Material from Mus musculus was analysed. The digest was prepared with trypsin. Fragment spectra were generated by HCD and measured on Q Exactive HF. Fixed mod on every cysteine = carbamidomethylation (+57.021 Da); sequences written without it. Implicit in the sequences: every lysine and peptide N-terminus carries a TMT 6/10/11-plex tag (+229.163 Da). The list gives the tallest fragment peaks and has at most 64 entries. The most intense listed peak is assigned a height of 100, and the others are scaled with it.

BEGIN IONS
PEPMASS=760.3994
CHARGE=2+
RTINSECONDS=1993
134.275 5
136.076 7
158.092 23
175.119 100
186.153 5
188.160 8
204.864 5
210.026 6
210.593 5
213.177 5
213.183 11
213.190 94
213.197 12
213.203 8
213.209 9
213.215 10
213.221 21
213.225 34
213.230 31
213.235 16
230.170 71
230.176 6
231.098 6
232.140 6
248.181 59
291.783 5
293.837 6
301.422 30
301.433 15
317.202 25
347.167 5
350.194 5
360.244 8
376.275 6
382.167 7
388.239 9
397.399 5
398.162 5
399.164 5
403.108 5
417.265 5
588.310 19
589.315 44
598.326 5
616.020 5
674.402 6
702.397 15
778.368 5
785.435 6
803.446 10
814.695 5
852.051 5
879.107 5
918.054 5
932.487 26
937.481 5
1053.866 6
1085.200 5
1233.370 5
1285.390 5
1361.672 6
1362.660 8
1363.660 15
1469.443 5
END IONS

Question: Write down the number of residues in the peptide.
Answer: 12 residues long.

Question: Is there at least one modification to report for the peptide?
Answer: Nope.

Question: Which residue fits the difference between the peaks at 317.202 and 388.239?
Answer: The spacing of 71.037 matches alanine (A), whose residue mass is 71.037.

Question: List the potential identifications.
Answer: {"SASNLTELQGDR": "confident, 99%"}

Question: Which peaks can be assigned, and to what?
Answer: y1 175.12; y3 347.17; y5 588.31; b1 317.20; b2 388.24; b4 589.32; b5 702.40; b6 803.45; b7 932.49; y1-17 158.09; b6-18 785.44; a2 360.24; a5 674.40; intact tag 230.17

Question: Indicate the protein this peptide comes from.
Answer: Spermatogenesis associated 13 (Spata13, E9Q3I3), residues 241 to 252.

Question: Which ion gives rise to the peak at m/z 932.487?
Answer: The ion at m/z 932.487 is b7, corresponding to the first 7 residues (SASNLTE), charge 1+.

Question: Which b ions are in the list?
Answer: b1, b2, b4, b5, b6 and b7.